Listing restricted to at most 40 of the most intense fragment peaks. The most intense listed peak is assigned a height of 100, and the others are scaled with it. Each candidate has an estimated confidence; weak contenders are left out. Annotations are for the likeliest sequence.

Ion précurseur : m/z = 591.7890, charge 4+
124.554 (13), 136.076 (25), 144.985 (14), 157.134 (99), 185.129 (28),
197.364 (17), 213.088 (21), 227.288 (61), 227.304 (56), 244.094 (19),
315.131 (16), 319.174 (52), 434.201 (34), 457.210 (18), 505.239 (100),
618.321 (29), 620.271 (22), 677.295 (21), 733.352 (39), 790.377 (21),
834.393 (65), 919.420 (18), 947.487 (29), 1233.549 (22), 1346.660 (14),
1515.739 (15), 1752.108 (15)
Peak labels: 136.076 Imm-Y, 157.134 a2, 185.129 b2, 213.088 PD internal, 244.094 EN internal, 315.131 NEA internal, 319.174 y3, 434.201 y4, 457.210 PDPF internal, 505.239 y5, 618.321 y6, 620.271 PDPFY internal, 677.295 PDPFYG internal, 733.352 y7, 834.393 y8, 947.487 y9
ID: AIPDPFYGLENEAITDIADSGR (highly likely)
Modifications: none
Mass error: -0.5 ppm
Matched intensity: 70%
Cleavages seen: 8 of 21
Observed mass: 2363.127 Da
Residues the ladder does not order: A1-I2, P3-A13, S20-R22

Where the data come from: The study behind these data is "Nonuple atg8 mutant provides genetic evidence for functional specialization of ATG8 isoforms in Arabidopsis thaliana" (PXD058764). Organism: Arabidopsis thaliana. Sample details: strain: Col-0; material: seedlings, 7-day-old; extract: streptavidin pull-down of biotinylated proteins, on-bead trypsin digest. The digest was prepared with trypsin. Instrument and fragmentation method: Orbitrap Exploris 480, HCD.